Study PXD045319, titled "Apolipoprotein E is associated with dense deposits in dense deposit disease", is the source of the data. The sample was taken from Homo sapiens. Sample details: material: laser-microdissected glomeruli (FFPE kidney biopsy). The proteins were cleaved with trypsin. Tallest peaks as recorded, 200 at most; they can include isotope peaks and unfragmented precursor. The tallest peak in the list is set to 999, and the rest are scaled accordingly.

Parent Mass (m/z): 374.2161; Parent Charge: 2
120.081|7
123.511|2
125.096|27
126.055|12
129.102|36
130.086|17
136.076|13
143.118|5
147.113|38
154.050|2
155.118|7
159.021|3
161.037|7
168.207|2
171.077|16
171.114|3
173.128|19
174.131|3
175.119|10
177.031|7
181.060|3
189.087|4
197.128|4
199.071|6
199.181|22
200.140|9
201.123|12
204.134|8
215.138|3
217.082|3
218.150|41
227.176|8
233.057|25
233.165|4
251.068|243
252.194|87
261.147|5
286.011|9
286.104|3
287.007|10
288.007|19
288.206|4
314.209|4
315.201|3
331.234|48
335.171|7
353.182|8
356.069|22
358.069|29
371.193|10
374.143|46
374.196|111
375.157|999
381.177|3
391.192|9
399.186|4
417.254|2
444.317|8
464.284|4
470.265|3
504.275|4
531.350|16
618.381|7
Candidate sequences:
* ESSILAK [99%]
Molecular formula: C32H58N8O12; Calculated mass: 746.4174 Da; Precursor mass error: +0.3 ppm; Matched intensity: 12%; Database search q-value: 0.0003; Order not fixed by the main ion series: none
Fragment matches: 147.113 = y1 +K | 218.150 = y2 +A | 331.234 = y3 +L | 444.317 = y4 +I | 531.350 = y5 +S | 618.381 = y6 +S | 217.082 = b2 +ES | 129.102 = y1-H2O | 130.086 = y1-NH3 | 200.140 = y2-H2O | 201.123 = y2-NH3 | 314.209 = y3-NH3 | 199.071 = b2-H2O | 286.104 = b3-H2O | 399.186 = b4-H2O | 189.087 = a2